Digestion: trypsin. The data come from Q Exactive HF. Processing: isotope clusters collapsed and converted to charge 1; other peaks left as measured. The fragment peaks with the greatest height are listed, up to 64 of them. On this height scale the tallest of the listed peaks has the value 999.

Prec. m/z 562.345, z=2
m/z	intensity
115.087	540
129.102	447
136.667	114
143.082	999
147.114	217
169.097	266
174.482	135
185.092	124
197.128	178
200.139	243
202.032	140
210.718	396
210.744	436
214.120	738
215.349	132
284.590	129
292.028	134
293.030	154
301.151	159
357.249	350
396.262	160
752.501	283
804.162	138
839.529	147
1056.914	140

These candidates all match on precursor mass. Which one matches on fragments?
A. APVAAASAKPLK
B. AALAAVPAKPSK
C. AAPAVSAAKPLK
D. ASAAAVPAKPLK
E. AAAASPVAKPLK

Choose E, AAAASPVAKPLK.

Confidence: 99%
Identified fragments: 143.082 b2 | 214.120 b3 | 115.087 a2 | 129.102 y1-H2O | 357.249 y3 | 752.501 y7 | 200.139 internal AK | 147.114 y1 | 197.128 internal PV | 396.262 internal PVAK | 301.151 internal AAAS | 839.529 y8 | 185.092 internal SP